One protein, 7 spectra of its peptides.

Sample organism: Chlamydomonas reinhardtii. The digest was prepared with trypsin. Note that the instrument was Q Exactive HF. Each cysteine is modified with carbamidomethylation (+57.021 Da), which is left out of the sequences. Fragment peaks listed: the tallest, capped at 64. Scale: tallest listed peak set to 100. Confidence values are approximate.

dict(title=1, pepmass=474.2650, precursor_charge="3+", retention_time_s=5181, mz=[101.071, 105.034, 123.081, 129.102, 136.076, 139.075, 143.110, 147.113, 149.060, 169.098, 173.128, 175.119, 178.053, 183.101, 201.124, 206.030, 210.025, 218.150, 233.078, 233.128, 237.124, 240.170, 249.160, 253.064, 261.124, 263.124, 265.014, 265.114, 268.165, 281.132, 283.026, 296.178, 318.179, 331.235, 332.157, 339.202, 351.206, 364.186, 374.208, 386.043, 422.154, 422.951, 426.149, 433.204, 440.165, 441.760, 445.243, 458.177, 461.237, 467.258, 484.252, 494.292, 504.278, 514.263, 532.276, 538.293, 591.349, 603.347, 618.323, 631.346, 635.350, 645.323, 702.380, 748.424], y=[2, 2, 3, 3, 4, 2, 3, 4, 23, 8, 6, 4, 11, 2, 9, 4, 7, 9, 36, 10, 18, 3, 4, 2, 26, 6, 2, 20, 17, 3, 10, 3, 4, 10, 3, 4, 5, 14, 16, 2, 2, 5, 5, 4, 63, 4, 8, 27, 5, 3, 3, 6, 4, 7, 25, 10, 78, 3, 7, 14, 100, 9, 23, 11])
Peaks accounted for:
mz,ion
147.113,y1 +K
218.150,y2 +A
331.235,y3 +I
494.292,y4 +Y
591.349,y5 +P
296.178,y5 2+
265.114,b2 +TY
364.186,b3 +V
461.237,b4 +P
532.276,b5 +A
631.346,b6 +V
702.380,b7 +A
129.102,y1-H2O
201.124,y2-NH3
514.263,b5-H2O
237.124,a2
504.278,a5
603.347,a6
268.165,internal VPA
339.202,internal PAVA
374.208,internal PYI
445.243,internal PYIA
467.258,internal PAVAQ
101.071,immonium Q
136.076,immonium Y
First choice: TYVPAVAQPYIAK - 99%

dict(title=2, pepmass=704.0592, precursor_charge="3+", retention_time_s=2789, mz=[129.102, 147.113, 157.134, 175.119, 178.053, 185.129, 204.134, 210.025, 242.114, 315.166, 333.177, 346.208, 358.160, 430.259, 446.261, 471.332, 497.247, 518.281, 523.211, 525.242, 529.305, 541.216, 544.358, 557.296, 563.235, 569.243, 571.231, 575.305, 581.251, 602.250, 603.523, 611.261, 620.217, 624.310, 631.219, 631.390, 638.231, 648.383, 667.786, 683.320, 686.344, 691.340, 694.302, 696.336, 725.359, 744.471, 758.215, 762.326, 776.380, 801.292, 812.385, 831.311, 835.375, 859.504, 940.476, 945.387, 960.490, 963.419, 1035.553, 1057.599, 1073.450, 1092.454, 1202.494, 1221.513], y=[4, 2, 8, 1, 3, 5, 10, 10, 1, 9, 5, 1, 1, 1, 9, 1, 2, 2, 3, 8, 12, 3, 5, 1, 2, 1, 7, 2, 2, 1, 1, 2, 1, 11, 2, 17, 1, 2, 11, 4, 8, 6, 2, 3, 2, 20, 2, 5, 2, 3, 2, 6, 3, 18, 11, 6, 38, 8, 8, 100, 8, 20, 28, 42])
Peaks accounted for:
mz,ion
175.119,y1 +R
544.358,y5
631.390,y6 +S
744.471,y7 +L
859.504,y8 +D
430.259,y8 2+
1057.599,y10 +PT
529.305,y10 2+
525.242,b5
624.310,b6 +V
725.359,b7 +T
812.385,b8 +S
242.114,b3-H2O
1035.553,b10-H2O
518.281,b10-H2O 2+
497.247,a5
First choice: STAQHVTSKLPTDLSVAKAR - 99%

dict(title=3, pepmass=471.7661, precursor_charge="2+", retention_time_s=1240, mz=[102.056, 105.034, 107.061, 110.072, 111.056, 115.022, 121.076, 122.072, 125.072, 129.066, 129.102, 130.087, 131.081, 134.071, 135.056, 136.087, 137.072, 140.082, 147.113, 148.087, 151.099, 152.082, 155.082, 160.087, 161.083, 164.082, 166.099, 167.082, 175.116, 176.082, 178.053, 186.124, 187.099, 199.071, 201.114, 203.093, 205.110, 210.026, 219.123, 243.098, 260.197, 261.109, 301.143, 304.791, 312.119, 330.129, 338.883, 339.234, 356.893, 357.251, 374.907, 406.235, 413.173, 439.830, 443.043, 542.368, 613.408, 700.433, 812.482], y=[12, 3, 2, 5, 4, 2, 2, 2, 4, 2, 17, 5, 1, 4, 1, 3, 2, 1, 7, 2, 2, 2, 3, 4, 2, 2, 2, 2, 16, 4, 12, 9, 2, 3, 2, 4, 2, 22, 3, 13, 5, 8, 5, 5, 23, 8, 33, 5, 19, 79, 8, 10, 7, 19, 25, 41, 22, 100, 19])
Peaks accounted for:
mz,ion
147.113,y1 +K
260.197,y2 +L
357.251,y3 +P
542.368,y5 +GK
613.408,y6 +A
700.433,y7 +S
243.098,b2 +(+42.01)-AE
330.129,b3 +S
129.102,y1-H2O
130.087,y1-NH3
406.235,y8-H2O 2+
312.119,b3-H2O
129.066,internal AG
186.124,internal GK
102.056,immonium E
First choice: (+42.01)-AESAGKPLK - 99%

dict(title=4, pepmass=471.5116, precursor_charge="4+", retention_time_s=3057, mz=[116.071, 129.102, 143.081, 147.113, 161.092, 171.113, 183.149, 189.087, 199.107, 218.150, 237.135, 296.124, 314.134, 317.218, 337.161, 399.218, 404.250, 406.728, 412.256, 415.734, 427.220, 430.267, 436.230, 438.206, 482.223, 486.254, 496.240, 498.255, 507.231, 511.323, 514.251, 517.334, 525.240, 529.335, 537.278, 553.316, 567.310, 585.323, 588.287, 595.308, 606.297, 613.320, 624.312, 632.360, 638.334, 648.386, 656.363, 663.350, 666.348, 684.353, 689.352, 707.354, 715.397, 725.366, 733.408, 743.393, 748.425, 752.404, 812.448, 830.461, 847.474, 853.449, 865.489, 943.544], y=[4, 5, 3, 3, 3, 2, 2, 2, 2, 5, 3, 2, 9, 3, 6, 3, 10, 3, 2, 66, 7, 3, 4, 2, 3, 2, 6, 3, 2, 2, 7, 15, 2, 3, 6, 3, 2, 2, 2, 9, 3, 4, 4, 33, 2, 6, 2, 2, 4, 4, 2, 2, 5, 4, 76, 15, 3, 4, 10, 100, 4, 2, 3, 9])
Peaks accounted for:
mz,ion
147.113,y1 +K
218.150,y2 +A
317.218,y3 +V
404.250,y4 +S
517.334,y5 +L
632.360,y6 +D
733.408,y7 +T
830.461,y8 +P
415.734,y8 2+
943.544,y9 +L
748.425,y14 2+
812.448,y15 2+ +Q
189.087,b2 +ST
525.240,b5 +AQH
624.312,b6 +V
129.102,y1-H2O
715.397,y7-H2O
406.728,y8-H2O 2+
507.231,b5-H2O
606.297,b6-H2O
161.092,a2
171.113,internal VA
199.107,internal PT
237.135,internal HV
296.124,internal PTD-H2O
314.134,internal PTD
337.161,internal AQH
427.220,internal LPTD
430.267,internal TSKL
436.230,internal AQHV
438.206,internal TAQH
514.251,internal PTDLS
613.320,internal PTDLSV
First choice: STAQHVTSKLPTDLSVAK - 99%

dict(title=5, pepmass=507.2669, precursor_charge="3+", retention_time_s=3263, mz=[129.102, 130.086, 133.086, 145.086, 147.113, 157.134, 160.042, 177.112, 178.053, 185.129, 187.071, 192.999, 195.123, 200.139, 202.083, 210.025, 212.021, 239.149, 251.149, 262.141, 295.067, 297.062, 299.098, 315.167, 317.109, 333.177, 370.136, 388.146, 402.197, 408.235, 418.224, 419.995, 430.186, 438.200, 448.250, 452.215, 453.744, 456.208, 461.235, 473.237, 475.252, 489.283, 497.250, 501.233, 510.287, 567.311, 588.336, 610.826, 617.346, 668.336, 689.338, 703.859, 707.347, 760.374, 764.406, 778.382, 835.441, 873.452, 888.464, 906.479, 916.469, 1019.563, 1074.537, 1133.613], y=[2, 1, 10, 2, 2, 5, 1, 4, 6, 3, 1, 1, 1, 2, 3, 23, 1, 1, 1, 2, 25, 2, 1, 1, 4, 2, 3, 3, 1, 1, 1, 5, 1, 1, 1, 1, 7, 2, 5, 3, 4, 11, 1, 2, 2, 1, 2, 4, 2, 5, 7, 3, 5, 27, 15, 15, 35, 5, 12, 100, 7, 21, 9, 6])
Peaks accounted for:
mz,ion
147.113,y1 +K
262.141,y2 +D
333.177,y3 +A
461.235,y5 +GA
617.346,y6 +R
764.406,y7 +F
835.441,y8 +A
418.224,y8 2+
906.479,y9 +A
453.744,y9 2+
1019.563,y10 +I
510.287,y10 2+
1133.613,y11 +N
567.311,y11 2+
610.826,y12 2+ +S
668.336,y13 2+ +D
703.859,y14 2+ +A
185.129,b2 +LA
501.233,b5 +DSN
129.102,y1-H2O
130.086,y1-NH3
315.167,y3-H2O
888.464,y9-H2O
157.134,a2
473.237,a5
187.071,internal AD
202.083,internal SN
299.098,internal DSN-H2O
317.109,internal DSN
388.146,internal ADSN
First choice: LADSNIAAFRGAADK - 99%

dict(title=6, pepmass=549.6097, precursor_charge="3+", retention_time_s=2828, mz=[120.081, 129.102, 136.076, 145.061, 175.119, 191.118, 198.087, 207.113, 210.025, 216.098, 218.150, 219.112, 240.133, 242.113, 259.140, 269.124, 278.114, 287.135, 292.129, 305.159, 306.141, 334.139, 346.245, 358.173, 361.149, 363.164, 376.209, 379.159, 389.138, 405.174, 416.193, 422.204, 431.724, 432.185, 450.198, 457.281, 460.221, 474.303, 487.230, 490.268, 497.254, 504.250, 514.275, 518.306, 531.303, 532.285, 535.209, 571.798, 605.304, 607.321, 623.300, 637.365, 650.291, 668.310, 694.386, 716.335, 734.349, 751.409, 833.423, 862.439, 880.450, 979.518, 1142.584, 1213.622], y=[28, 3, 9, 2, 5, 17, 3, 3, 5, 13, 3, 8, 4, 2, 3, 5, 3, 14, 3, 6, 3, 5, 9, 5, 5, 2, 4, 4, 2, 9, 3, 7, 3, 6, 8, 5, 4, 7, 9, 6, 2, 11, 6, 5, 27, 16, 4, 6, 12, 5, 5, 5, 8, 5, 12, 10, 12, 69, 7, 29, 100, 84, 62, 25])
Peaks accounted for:
mz,ion
218.150,y2 +AK
346.245,y3 +K
474.303,y4 +Q
637.365,y5 +Y
694.386,y6 +G
751.409,y7 +G
376.209,y7 2+
880.450,y8 +E
979.518,y9 +V
490.268,y9 2+
1142.584,y10 +Y
571.798,y10 2+
1213.622,y11 +A
607.321,y11 2+
219.112,b2 +FA
306.141,b3 +S
363.164,b4 +G
668.310,b7 +AAY
129.102,y1-H2O
457.281,y4-NH3
862.439,y8-H2O
431.724,y8-H2O 2+
416.193,b5-H2O
487.230,b6-H2O
650.291,b7-H2O
191.118,a2
145.061,internal SG
198.087,internal ASG-H2O
216.098,internal ASG
278.114,internal GGY
287.135,internal ASGA
292.129,internal YQ
120.081,immonium F
136.076,immonium Y
First choice: FASGAAYVEGGYQKAK - 99%

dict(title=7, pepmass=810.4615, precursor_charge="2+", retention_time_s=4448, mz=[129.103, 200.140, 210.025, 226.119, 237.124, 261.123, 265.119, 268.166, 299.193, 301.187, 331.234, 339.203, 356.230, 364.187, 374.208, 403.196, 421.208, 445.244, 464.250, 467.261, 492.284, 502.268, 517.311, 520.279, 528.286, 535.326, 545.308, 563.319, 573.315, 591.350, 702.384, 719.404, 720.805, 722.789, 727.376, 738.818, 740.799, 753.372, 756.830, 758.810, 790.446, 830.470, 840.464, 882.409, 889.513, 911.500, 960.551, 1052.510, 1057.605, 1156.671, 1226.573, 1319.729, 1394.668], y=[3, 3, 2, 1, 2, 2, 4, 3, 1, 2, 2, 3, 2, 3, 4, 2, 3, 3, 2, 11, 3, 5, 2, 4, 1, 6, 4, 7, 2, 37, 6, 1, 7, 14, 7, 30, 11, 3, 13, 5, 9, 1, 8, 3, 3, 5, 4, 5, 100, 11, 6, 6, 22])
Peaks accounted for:
mz,ion
331.234,y3 +IAK
591.350,y5 +PY
719.404,y6 +Q
790.446,y7 +A
889.513,y8 +V
960.551,y9 +A
1057.605,y10 +P
1156.671,y11 +V
1319.729,y12 +Y
200.140,b2 +AK
301.187,b3 +T
464.250,b4 +Y
563.319,b5 +V
830.470,b8 +PAV
129.103,y1-H2O
702.384,y6-NH3
545.308,b5-H2O
535.326,a5
226.119,internal QP
237.124,internal TY-CO
261.123,internal PY
265.119,internal TY
268.166,internal VPA
339.203,internal PAVA
364.187,internal TYV
374.208,internal PYI
445.244,internal PYIA
467.261,internal PAVAQ
492.284,internal KTYV
502.268,internal QPYI
First choice: AKTYVPAVAQPYIAK - 99%

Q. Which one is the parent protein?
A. Uncharacterized protein (CHLRE_09g405500v5, A0A2K3DF70).

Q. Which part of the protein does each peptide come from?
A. AESAGKPLK (2-10), FASGAAYVEGGYQKAK (22-37), AKTYVPAVAQPYIAK (36-50), TYVPAVAQPYIAK (38-50), LADSNIAAFRGAADK (98-112), STAQHVTSKLPTDLSVAK (119-136), STAQHVTSKLPTDLSVAKAR (119-138).

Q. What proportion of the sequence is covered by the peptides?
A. The peptides include 73 of the 255 residues of the protein (29%).